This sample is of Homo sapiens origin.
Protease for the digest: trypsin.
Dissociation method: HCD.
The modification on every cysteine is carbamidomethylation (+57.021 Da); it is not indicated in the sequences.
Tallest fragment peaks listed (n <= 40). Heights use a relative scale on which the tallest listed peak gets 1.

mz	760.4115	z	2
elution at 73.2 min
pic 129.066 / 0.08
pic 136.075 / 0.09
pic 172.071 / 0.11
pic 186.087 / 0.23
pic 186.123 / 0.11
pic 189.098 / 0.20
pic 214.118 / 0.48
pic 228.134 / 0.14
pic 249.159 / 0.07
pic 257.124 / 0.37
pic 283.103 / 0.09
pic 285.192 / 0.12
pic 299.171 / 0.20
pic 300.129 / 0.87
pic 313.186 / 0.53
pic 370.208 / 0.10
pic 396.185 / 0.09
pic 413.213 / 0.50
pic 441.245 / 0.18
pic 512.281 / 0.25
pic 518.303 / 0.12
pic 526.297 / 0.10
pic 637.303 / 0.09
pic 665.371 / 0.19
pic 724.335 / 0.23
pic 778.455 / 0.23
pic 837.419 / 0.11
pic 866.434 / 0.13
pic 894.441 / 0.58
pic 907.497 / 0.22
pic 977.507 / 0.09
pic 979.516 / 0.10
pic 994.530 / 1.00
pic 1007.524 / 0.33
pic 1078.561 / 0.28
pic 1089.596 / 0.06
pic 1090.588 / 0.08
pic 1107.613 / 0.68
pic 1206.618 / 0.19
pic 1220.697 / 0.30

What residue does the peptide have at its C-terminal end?
K = lysine.

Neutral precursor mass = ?
Neutral mass = 2 × (m/z − 1.00728) = 1518.808 Da.

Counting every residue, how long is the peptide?
Residues: 13.

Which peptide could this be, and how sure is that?
[Carbamyl]-AGQLLSELFTNRK [85%] / [Carbamyl]-AGQLISELFTNRK [10%]
These differ only by I and L, which have the same mass.

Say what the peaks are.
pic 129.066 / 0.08 unassigned
pic 136.075 / 0.09 unassigned
pic 172.071 / 0.11 b2+
pic 186.087 / 0.23 internal GQ
pic 186.123 / 0.11 unassigned
pic 189.098 / 0.20 unassigned
pic 214.118 / 0.48 unassigned
pic 228.134 / 0.14 unassigned
pic 249.159 / 0.07 unassigned
pic 257.124 / 0.37 unassigned
pic 283.103 / 0.09 b3-NH3+
pic 285.192 / 0.12 unassigned
pic 299.171 / 0.20 internal GQL
pic 300.129 / 0.87 b3+
pic 313.186 / 0.53 unassigned
pic 370.208 / 0.10 unassigned
pic 396.185 / 0.09 b4-NH3+
pic 413.213 / 0.50 b4+
pic 441.245 / 0.18 unassigned
pic 512.281 / 0.25 unassigned
pic 518.303 / 0.12 y4+
pic 526.297 / 0.10 b5+
pic 637.303 / 0.09 unassigned
pic 665.371 / 0.19 y5+
pic 724.335 / 0.23 unassigned
pic 778.455 / 0.23 y6+
pic 837.419 / 0.11 unassigned
pic 866.434 / 0.13 unassigned
pic 894.441 / 0.58 unassigned
pic 907.497 / 0.22 y7+
pic 977.507 / 0.09 y8-NH3+
pic 979.516 / 0.10 unassigned
pic 994.530 / 1.00 y8+
pic 1007.524 / 0.33 unassigned
pic 1078.561 / 0.28 unassigned
pic 1089.596 / 0.06 y9-H2O+
pic 1090.588 / 0.08 y9-NH3+
pic 1107.613 / 0.68 y9+
pic 1206.618 / 0.19 unassigned
pic 1220.697 / 0.30 y10+

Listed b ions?
b2, b3, b4 and b5.

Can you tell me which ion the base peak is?
The peak at m/z 994.530 is the ion y8+, which here means the last 8 residues (SELFTNRK), charge 1+.

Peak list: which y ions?
y4, y5, y6, y7, y8, y9 and y10.

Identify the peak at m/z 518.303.
For m/z 518.303, the assignment is y4+: the last 4 residues (TNRK), charge 1+.